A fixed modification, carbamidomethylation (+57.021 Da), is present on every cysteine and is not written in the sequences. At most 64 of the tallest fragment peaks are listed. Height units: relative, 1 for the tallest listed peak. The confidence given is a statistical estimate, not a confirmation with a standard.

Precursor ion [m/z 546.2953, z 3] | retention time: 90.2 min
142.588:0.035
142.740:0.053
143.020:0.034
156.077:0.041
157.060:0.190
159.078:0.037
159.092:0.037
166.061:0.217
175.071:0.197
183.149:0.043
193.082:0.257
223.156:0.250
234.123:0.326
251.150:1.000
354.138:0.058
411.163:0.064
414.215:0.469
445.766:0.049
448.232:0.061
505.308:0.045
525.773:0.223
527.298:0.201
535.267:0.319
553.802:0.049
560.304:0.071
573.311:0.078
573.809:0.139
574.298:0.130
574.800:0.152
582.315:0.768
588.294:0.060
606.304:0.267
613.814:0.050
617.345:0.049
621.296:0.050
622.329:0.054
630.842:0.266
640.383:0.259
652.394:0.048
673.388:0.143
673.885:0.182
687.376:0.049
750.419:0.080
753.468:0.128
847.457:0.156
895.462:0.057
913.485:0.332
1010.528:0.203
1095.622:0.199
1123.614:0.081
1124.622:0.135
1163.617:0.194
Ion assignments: 251.150: b2, 582.315: b10^2, 414.215: b3, 630.842: b11^2, 640.383: b5, 193.082: y2, 223.156: a2, 527.298: b4, 175.071: y2-18, 1163.617: b10, 753.468: b6, 573.311: b10-18^2, 411.163: internal HTDG, 553.802: b9^2, 445.766: b7^2, 159.078: internal AS
Peptide: LHYLLLHTDGPLASS
Chance of being right: 99%
Mods: none | Precursor mass error: +1.2 ppm | Intensity explained: 49% | Bonds covered: 10 of 14 | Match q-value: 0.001 | Protein: Sestrin-2 (SESN2, P58004) | Residues: 96-110 | Protein's organism: Homo sapiens | Cleavage: one end was not made by the enzyme | Order not shown by the fragments: L1-H2, T8-D9, L12-A13

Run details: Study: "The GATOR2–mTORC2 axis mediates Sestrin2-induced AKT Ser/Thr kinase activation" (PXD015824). Material from Homo sapiens was analysed. The sample: strain: HepG2; material: cell lysate; extract: anti-Flag pull-down; time: 24 h after adenovirus. Proteins were proteolysed with trypsin. The instrument was Orbitrap Fusion, and the fragmentation method was HCD.